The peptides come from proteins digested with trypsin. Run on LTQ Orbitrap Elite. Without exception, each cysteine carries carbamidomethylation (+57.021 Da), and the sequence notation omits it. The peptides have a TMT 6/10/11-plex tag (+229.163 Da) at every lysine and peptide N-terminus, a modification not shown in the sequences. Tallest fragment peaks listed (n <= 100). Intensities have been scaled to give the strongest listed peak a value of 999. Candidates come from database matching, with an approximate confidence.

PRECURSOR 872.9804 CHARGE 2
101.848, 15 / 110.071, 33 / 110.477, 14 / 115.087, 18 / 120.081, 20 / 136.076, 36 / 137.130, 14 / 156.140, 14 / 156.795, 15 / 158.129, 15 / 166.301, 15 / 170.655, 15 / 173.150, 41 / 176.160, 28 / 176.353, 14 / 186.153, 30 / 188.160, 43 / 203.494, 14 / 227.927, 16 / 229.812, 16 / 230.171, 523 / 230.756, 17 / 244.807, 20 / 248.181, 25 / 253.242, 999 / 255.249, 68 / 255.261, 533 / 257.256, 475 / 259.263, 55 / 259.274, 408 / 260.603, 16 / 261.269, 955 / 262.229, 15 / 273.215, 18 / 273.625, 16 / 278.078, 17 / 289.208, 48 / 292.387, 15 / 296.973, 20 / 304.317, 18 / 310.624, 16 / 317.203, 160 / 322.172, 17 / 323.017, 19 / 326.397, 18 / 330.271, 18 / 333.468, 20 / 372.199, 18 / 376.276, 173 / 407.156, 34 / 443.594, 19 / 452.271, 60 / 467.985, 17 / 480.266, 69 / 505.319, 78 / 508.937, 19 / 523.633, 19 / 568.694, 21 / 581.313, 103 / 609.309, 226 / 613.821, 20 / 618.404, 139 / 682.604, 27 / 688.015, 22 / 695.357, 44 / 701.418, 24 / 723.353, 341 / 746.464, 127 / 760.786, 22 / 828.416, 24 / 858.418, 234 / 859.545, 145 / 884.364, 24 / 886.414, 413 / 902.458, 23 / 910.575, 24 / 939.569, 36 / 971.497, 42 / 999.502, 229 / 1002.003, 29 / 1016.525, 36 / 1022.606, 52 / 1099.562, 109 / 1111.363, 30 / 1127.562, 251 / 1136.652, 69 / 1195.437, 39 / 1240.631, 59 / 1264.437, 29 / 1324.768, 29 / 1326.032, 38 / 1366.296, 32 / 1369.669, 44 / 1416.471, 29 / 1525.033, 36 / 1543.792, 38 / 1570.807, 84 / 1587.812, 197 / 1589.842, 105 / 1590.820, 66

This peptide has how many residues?
10 residues long.

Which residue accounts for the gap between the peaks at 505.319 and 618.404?
Between the peaks lies a gap of 113.085, matching leucine or isoleucine (L/I), for which the residue mass is 113.084.

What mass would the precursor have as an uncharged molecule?
1743.946 Da, which is the difference m/z − 1.00728 multiplied by 2.

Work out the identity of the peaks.
imm(Y) at 136.076 | tag ion at 230.171 | a1 at 289.208 | b1 at 317.203 | y1 at 376.276 | YEN internal at 407.156 | a2 at 452.271 | b2 at 480.266 | y2 at 505.319 | a3 at 581.313 | b3 at 609.309 | y3 at 618.404 | a4 at 695.357 | b4 at 723.353 | y4 at 746.464 | a5 at 858.418 | y5 at 859.545 | b5 at 886.414 | b6 at 999.502 | y6 at 1022.606 | a7 at 1099.562 | b7 at 1127.562 | y7 at 1136.652 | b8 at 1240.631

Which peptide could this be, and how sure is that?
SYENYLQLEK 99%

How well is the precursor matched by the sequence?
Calculation gives m/z 872.9797, hence an error of +0.8 ppm.